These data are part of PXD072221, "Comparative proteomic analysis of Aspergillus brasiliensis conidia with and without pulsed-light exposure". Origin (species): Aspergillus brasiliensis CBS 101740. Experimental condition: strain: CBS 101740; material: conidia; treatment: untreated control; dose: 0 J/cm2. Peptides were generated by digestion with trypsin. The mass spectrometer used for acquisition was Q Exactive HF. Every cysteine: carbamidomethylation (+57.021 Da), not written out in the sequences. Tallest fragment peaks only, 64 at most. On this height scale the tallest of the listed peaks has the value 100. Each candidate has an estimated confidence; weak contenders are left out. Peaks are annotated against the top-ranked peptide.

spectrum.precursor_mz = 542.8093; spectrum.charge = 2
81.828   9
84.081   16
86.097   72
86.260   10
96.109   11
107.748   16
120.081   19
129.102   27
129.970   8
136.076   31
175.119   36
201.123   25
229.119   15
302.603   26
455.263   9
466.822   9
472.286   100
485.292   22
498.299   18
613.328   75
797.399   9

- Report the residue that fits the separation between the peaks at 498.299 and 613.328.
  The distance between the peaks is 115.029, which fits the residue mass of aspartate (D), 115.027.

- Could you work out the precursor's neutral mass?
  1083.604 Da, from (m/z − 1.00728) × 2.

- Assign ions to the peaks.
  175.119	y1
472.286	y4
485.292	y8++
229.119	b2
498.299	b4
613.328	b5
455.263	y4-NH3
201.123	a2
86.097	L/I immonium

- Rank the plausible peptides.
  DLLRDPSIR
Match probability: 99%

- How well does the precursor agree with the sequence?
  Taking 542.8091 as the calculated m/z, the error equals +0.4 ppm.

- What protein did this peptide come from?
  D-xylose 1-dehydrogenase (NADP(+), D-xylono-1,5-lactone-forming) (ASPBRDRAFT_176823, A0A1L9UN42), residues 23 to 31.